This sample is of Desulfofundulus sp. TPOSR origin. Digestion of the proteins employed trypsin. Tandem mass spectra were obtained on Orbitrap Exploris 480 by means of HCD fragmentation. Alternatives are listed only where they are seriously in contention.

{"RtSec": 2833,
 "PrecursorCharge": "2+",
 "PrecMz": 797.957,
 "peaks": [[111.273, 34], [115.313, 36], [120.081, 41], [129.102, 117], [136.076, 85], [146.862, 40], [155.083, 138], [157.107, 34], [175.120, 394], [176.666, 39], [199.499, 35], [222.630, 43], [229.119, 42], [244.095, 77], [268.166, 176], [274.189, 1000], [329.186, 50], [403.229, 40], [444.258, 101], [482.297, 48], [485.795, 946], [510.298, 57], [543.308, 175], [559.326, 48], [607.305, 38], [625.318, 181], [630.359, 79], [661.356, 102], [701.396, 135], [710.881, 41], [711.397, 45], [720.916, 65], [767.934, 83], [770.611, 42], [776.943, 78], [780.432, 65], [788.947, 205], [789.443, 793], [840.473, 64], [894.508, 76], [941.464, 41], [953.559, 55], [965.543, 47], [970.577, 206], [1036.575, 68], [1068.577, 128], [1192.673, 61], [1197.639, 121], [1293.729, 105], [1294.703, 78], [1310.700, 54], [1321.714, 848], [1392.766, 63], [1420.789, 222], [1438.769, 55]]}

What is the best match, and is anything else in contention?
PGLLEDLRAAGVEVR
Assignment confidence: high
Also possible: none found

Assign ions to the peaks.
mz,ion
155.083,b2
157.107,y1-H2O
175.120,y1
229.119,internal-DL
268.166,b3
274.189,y2
403.229,y3
482.297,a5
485.795,y9(2+)
510.298,b5
543.308,y10(2+)
559.326,y5
607.305,b6-H2O
625.318,b6
630.359,y6
661.356,b13(2+)
701.396,y7
720.916,y13(2+)
788.947,parent-H2O(2+)
789.443,parent-NH3(2+)
840.473,y8-NH3
894.508,b8
953.559,y9-NH3
965.543,b9
970.577,y9
1036.575,b10
1068.577,y10-NH3
1192.673,b12
1197.639,y11-NH3
1310.700,y12-NH3
1321.714,b13
1420.789,b14

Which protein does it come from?
Gamma-glutamyl phosphate reductase (proA, A0A1M6FHS5, Desulfofundulus thermosubterraneus), residues 278 to 292.

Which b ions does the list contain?
b2, b3, b5, b6, b8, b9, b10, b12, b13 and b14.

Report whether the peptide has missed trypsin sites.
1, located after R8.

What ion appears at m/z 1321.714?
m/z 1321.714 is assigned as b13, that is, the first 13 residues (PGLLEDLRAAGVE), charge 1+.